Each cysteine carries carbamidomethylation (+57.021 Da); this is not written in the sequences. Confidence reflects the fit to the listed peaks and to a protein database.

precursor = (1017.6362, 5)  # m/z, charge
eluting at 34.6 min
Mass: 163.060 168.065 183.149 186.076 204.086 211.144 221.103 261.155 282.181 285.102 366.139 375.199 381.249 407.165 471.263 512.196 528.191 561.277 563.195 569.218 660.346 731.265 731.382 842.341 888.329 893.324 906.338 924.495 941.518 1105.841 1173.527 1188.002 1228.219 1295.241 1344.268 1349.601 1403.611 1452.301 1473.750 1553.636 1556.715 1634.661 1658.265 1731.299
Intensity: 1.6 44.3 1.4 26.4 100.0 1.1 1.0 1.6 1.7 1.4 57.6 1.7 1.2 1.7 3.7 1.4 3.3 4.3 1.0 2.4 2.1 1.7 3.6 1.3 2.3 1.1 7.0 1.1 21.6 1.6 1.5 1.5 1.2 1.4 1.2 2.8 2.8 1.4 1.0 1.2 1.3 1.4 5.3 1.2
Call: unknown
Precursor neutral mass: 5083.145 Da

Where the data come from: Proteolysis was carried out with trypsin. Fragmentation method: HCD.